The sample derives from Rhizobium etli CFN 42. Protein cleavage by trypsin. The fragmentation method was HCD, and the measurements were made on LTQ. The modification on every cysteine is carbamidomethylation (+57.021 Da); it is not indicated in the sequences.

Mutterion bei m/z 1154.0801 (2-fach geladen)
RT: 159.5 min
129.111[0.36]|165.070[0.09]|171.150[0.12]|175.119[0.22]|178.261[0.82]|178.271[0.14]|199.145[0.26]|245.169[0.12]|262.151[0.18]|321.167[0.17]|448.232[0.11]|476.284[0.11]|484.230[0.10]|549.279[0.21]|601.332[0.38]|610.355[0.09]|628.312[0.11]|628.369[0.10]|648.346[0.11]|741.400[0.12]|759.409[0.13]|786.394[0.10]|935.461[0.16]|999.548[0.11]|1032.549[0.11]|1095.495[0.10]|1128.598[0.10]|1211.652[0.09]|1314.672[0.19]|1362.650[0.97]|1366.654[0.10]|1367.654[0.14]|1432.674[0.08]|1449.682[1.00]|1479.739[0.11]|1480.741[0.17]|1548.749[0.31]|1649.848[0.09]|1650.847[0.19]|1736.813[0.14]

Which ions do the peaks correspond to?
175.119,y1
262.151,y2
448.232,y3
549.279,y4
648.346,y5
935.461,y8
1095.495,y9
1362.650,y12
1449.682,y13
1548.749,y14
1736.813,y16
199.145,b2
628.369,b7
759.409,b8
610.355,b7-H2O
741.400,b8-H2O
171.150,a2

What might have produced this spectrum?
VVITGTGMVSPLGCGTEVTWSR
Confidence: 99%
Other contenders: none close